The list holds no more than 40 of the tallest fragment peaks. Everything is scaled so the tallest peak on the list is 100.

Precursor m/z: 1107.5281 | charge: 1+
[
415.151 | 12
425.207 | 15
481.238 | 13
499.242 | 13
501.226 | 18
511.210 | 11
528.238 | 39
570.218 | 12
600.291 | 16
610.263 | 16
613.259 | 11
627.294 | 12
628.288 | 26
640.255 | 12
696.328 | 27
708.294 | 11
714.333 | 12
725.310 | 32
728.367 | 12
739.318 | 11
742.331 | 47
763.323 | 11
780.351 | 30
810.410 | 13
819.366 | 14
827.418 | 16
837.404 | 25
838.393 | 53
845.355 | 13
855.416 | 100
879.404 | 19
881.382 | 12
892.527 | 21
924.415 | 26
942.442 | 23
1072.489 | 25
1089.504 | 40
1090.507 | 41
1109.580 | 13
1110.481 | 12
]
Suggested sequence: EVVNGENLSF (secure)
Modified residues: none
Theoretical neutral mass: 1106.5244 Da
Precursor error: -3.2 ppm
Explained intensity: 63%
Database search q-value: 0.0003
Source protein: Mesenteric estrogen-dependent adipogenesis protein (MEDAG, Q5VYS4)
Protein positions: 183-192
Observed mass: 1106.521 Da
Stretches of unproven order: E1-V2, N4-G5
Fragment ions:
y7: 780.35
y8: 879.40
b5: 499.24
b6: 628.29
b7: 742.33
b8: 855.42
b9: 942.44
y7-NH3: 763.32
b5-H2O: 481.24
b7-NH3: 725.31
b8-H2O: 837.40
b8-NH3: 838.39
b9-H2O: 924.42
a6: 600.29
a7: 714.33
a8: 827.42
p-H2O: 1089.50
p-NH3: 1090.51
int. NGEN: 415.15

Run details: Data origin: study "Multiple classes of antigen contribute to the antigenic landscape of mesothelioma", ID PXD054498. The sample under study is from Homo sapiens. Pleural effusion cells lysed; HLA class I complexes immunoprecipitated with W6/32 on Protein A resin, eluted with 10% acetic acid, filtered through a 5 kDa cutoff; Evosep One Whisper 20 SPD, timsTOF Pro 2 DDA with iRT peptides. Sample details: material: pleural effusion cells; clinical group: epithelioid malignant pleural mesothelioma; extract: HLA class I peptides (W6/32 immunoprecipitation). Note that the peptides were measured with no protease digestion. Note that the instrument was Bruker Daltonics timsTOF series.